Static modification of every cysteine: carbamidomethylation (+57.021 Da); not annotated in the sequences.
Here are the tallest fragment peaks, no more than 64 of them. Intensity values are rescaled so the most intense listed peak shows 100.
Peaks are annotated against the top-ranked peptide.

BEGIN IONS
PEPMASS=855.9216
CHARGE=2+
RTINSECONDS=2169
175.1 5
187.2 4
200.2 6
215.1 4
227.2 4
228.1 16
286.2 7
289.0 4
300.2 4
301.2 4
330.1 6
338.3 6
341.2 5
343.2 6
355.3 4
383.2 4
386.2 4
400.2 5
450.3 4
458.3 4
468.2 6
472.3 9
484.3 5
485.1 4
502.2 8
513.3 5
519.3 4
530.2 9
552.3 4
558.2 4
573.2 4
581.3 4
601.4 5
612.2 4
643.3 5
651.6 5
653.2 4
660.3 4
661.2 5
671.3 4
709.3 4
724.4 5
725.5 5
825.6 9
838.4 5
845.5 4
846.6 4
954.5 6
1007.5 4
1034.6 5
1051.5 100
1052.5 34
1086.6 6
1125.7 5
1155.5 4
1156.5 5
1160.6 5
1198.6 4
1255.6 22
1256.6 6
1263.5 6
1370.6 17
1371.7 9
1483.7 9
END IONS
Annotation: 175.1 y1, 200.2 a2, 228.1 b2, 338.3 y2, 341.2 b3, 450.3 y3-NH3, 513.3 b5, 643.3 b6-NH3, 660.3 b6, 724.4 y6, 825.6 y7, 954.5 y8, 1034.6 y9-NH3, 1051.5 y9, 1052.5 y9 M+1, 1198.6 y10, 1255.6 y11, 1256.6 y11 M+1, 1370.6 y12, 1371.7 y12 M+1, 1483.7 y13
Proposed peptide: INLDGFPETGSIEYR
Certainty: 0.99
Modifications: none
Formula: C76H115N19O26
Intensity explained: 57%
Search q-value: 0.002
Measured neutral mass: 1709.829 Da

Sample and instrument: Conditions of this sample: organism: enrichment culture (Acetobacterium wieringae and Comamonas sp.); material: cells; medium: H2/bicarbonate minimal medium; treatment: isoprene; time: 10 days. Cleavage enzyme: trypsin. Spectra were recorded on Orbitrap Fusion Lumos using HCD fragmentation. Fragment masses are of low resolution, good to about 0.5 m/z.